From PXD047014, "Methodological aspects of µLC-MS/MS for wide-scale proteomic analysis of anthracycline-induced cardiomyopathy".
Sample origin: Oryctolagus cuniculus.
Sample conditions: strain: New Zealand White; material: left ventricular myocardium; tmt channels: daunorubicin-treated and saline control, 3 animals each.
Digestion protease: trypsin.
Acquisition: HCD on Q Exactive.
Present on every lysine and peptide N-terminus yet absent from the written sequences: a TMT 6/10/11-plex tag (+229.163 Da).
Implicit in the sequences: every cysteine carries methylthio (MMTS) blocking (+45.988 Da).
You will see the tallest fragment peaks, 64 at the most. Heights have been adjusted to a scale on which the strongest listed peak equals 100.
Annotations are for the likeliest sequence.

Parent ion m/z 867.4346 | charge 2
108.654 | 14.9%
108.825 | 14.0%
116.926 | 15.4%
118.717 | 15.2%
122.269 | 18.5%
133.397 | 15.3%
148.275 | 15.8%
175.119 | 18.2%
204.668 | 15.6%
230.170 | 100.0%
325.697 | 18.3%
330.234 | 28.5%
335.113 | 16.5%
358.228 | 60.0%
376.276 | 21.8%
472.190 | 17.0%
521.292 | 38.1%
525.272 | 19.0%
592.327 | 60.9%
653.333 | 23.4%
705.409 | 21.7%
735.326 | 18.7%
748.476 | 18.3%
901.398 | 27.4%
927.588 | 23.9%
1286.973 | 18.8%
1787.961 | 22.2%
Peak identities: whole tag = 230.170, a(1) = 330.234, b(1) = 358.228, y(1) = 376.276, b(2) = 521.292, y(2) = 525.272, b(3) = 592.327, y(3) = 653.333, b(4) = 705.409, y(5) = 901.398
Proposed peptide: QYALQCVQCK (prob. 99%)
Formula: C68[13C]8H126N16[15N]2O19S4
Error: +0.5 ppm
Explained intensity: 57%
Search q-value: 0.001
Source protein: Four and a half LIM domains 2 (FHL2, A0A5F9DRH4)
Position in protein: 157-166
Species: Oryctolagus cuniculus
Precursor neutral mass: 1732.855 Da